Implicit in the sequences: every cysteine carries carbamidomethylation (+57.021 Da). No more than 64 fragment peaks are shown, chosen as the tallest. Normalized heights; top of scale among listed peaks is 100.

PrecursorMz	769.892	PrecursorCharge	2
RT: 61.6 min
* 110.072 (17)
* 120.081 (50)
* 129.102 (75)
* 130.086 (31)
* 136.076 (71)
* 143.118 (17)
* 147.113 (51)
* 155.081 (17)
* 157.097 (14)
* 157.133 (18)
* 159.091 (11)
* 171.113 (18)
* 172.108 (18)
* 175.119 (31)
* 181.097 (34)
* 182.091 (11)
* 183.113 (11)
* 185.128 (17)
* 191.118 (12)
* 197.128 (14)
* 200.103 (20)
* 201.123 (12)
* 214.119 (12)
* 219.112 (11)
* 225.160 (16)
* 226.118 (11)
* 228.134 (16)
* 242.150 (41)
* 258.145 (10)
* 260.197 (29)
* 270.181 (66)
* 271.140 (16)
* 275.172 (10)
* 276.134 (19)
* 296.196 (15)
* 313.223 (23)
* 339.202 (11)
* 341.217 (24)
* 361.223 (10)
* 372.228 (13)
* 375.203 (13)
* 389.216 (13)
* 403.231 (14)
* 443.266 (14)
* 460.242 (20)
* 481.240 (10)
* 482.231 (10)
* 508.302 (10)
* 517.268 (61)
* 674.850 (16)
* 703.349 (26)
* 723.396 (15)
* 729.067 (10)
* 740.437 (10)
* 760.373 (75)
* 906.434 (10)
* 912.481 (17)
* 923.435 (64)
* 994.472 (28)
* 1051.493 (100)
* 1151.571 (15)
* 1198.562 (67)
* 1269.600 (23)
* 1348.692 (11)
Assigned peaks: 147.113 y1, 275.172 y2, 403.231 y4, 517.268 y6, 703.349 y7, 760.373 y8, 923.435 y9, 994.472 y10, 1051.493 y11, 1198.562 y12, 1269.600 y13, 157.097 b2, 270.181 b3, 341.217 b4, 130.086 y1-NH3, 258.145 y2-NH3, 129.102 a2, 313.223 a4, 143.118 int(GL-CO), 157.133 int(LA-CO), 171.113 int(GL), 172.108 int(AQ-CO), 185.128 int(LA), 191.118 int(AF-CO), 200.103 int(AQ), 219.112 int(AF), 242.150 int(GLA), 276.134 int(AFG), 389.216 int(GLAF), 120.081 imm. F, 136.076 imm. Y, 159.091 imm. W
Candidate peptides:
- VGLAFGAYGWGGGAQK	0.99
Mods: none
Elemental formula: C72H103N19O19
Matched intensity: 70%
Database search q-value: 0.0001
Observed mass: 1537.769 Da
Residues the ladder does not order: V1-G2, G13-A14

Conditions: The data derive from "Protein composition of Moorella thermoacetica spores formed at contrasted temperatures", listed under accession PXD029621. The sample was obtained from Moorella thermoacetica ATCC 39073. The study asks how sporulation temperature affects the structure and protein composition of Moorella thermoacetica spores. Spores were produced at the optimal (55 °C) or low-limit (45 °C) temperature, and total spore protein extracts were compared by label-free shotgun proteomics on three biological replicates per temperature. Sample details: strain: ATCC 39073; material: spores; treatment: sporulation at 55 °C; medium: meat liver agar; extract: total spore protein extract. Proteolysis was carried out with trypsin. For these measurements the instrument was Exactive Plus and fragmentation was done by HCD.